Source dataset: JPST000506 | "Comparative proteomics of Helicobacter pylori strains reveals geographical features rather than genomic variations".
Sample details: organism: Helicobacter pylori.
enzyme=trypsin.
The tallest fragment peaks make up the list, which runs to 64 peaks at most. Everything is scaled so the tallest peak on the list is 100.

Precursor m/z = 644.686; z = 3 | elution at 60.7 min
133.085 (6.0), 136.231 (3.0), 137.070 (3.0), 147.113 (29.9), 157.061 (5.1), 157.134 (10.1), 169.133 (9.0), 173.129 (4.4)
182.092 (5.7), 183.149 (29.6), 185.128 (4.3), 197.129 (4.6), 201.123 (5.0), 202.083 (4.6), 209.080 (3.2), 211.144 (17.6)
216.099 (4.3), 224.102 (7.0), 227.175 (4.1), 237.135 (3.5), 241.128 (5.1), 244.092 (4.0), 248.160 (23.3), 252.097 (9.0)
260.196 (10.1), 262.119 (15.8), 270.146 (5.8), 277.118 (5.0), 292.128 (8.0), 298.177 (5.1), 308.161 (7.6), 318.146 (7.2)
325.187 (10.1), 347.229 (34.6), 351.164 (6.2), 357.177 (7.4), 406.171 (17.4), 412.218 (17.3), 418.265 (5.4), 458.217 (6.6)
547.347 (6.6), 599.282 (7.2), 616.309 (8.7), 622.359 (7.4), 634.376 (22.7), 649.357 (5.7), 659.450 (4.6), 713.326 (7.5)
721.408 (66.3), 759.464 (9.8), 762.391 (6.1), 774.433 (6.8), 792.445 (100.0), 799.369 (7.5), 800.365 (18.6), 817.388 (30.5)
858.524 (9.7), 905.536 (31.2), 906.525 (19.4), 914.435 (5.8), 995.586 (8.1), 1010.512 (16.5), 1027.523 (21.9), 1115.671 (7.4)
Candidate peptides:
- SGFNPLNSPLIASSSLSLK - 0.65
- SGFNPLNSPLIASSSISLK - 0.30
These differ only by I and L, which have the same mass.
Neutral mass: 1931.036 Da
Peak assignments for the leading candidate: 147.113 y1 | 260.196 y2 | 347.229 y3 | 547.347 y5 | 634.376 y6 | 721.408 y7 | 792.445 y8 | 905.536 y9 | 1115.671 y11 | 292.128 b3 | 406.171 b4 | 616.309 b6 | 817.388 b8 | 914.435 b9 | 1027.523 b10 | 774.433 y8-H2O | 599.282 b6-NH3 | 713.326 b7-NH3 | 799.369 b8-H2O | 800.365 b8-NH3 | 157.134 internal IA-CO | 173.129 internal SL-CO | 183.149 internal PL-CO | 185.128 internal IA | 201.123 internal SL | 202.083 internal NS | 211.144 internal PL | 227.175 internal LI | 262.119 internal FN | 298.177 internal SPL | 325.187 internal NPL | 412.218 internal PLNS | 622.359 internal PLNSPL